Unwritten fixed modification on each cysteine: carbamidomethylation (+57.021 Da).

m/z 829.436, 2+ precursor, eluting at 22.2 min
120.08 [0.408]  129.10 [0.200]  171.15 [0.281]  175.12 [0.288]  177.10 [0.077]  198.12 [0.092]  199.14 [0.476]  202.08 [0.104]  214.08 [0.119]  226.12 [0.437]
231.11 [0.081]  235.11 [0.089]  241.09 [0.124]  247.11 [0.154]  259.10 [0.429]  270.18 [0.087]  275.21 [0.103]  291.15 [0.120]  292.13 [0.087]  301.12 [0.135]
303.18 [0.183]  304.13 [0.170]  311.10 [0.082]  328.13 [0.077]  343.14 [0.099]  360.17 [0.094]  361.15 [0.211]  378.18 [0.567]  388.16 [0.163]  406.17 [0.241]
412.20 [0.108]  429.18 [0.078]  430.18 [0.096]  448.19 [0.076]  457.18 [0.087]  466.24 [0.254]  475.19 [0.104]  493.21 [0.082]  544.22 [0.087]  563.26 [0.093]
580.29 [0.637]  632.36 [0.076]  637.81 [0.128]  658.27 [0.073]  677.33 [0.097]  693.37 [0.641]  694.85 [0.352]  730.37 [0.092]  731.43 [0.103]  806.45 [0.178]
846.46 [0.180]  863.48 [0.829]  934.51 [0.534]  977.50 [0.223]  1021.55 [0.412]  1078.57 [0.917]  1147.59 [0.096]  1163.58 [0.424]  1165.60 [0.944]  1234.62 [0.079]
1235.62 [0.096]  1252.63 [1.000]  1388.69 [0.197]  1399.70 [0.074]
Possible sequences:
1. VVAPQWMDVDELKK (firm)
Modifications: none | Calculated monoisotopic mass: 1656.8545 Da | Share of listed intensity explained: 19% | Bonds covered: 8 of 13 | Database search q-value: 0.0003 | Protein's organism: Caenorhabditis elegans | Neutral mass: 1656.857 Da | Residues whose order the peaks leave open: P4-Q5, D10-L12
Fragment matches:
- 129.10: y1-H2O
- 171.15: a2
- 199.14: b2
- 270.18: b3
- 275.21: y2
- 632.36: y5
- 637.81: y10-NH3++
- 694.85: y11++
- 730.37: y12++
- 731.43: y6
- 846.46: y7
- 977.50: y8
- 1163.58: y9
- 1388.69: y11

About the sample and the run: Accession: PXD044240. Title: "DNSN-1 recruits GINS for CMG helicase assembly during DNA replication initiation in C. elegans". Derived from Caenorhabditis elegans. Embryo extracts; GFP-Trap or IgG immunoprecipitation of GFP- or TAP-tagged proteins; SDS-PAGE on 4-12% Bis-Tris gels; each lane cut into 40 slices; in-gel trypsin digest; LC-MS/MS on a Q Exactive; Scaffold analysis. Sample details: material: embryo extract; extract: immunoprecipitation of GFP- or TAP-tagged protein. Proteolysis was carried out with trypsin. Measured on Q Exactive.